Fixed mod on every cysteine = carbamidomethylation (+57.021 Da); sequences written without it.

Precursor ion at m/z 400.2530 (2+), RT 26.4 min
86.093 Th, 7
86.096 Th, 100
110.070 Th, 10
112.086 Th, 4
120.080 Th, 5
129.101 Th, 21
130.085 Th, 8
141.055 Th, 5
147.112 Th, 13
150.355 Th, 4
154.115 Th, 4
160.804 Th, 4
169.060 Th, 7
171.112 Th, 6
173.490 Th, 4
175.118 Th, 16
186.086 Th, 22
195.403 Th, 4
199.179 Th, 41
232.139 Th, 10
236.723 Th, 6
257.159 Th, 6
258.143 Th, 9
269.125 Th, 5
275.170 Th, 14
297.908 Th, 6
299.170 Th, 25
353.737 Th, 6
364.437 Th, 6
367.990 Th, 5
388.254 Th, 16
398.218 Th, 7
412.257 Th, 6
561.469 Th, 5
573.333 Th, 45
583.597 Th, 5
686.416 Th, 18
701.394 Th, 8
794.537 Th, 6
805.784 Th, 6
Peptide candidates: {"LNALIQK": "95%"}
Chemical formula: C36H66N10O10
Theoretical neutral mass: 798.4963 Da
Share of listed intensity explained: 51%
Cleavages seen: 5 of 6
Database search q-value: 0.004
From protein: RND efflux system, outer membrane lipoprotein, NodT family (Fjoh_4130, A5FCD2)
Position in protein: 64-70
Species: Flavobacterium johnsoniae
Order not shown by the fragments: N2-A3
Interpreted peaks: 86.096 -> immonium L/I | 129.101 -> y1-18 | 130.085 -> y1-17 | 147.112 -> y1 | 186.086 -> int. NA | 257.159 -> y2-18 | 258.143 -> y2-17 | 275.170 -> y2 | 299.170 -> b3 | 388.254 -> y3 | 412.257 -> b4 | 686.416 -> y6

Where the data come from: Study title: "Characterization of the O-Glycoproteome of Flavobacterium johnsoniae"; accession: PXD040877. The sample is from Flavobacterium johnsoniae UW101. Conditions of this sample: strain: UW101; material: soluble fraction; extract: SDS-PAGE gel bands, trypsin digest. Proteins were subjected to digestion with trypsin. MS used: Orbitrap Fusion Lumos.